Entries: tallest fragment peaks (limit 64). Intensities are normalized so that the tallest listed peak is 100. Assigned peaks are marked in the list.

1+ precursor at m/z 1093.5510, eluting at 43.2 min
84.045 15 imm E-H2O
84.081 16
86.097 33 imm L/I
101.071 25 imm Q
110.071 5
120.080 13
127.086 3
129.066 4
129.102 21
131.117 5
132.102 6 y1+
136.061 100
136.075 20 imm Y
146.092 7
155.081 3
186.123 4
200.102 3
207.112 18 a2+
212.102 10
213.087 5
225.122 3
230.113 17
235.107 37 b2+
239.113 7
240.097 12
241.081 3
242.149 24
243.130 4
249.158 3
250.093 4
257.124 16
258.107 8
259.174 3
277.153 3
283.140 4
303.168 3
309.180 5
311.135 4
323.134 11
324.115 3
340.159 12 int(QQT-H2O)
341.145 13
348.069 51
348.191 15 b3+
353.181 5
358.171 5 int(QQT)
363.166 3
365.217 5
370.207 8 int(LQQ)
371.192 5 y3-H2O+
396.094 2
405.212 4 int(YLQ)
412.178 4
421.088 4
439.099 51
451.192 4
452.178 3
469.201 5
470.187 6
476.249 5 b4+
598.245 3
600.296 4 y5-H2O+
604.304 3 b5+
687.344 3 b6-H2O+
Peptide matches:
- AYLQQTQEL	99%
Chemical formula: C48H76N12O17
Error: -1.3 ppm
Intensity explained: 31%
Source protein: Cyclin-T2 (CCNT2, O60583)
Location: 124-132
Organism: Homo sapiens

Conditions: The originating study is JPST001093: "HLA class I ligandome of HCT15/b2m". organism=Homo sapiens. HLA class I complexes immunoprecipitated from cells with W6/32 antibody; bound peptides eluted and analysed by LC-MS/MS on a Q Exactive. There was no protease digestion in this experiment. The measurements were made on Q Exactive.